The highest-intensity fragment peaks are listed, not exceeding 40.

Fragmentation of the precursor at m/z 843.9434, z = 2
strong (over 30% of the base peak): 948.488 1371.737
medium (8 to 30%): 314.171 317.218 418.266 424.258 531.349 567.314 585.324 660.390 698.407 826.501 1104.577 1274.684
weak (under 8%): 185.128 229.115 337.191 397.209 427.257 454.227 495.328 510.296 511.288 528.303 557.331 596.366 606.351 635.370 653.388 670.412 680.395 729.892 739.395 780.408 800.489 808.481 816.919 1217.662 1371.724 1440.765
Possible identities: {"IDSPGLK(fo)PASQQVYR": "90%"}
Calculated mass: 1685.8737 Da; Error: -0.9 ppm; Explained intensity: 48%; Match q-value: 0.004; Taxon: Mus musculus; Observed mass: 1685.872 Da; Order not fixed by the main ion series: I1-D2, P8-R15
Identified fragments: 948.488: y8, 1371.737: y12, 1104.577: y9, 1274.684: y11, 424.258: internal PGLK(fo), 1440.765: y13-H2O, 739.395: b7, 1217.662: y10, 729.892: y13^2+, 229.115: b2

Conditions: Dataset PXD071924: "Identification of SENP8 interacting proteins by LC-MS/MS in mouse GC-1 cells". The specimen is from Mus musculus. Conditions of this sample: strain: GC-1 spermatogonial cell line; material: cell lysate; genotype: Flag-SENP8 overexpression; extract: anti-Flag immunoprecipitation, in-gel digest. Proteins were proteolysed with trypsin. Which instrument? Orbitrap Fusion Lumos. Note that fragments of known charge are reported as if singly charged.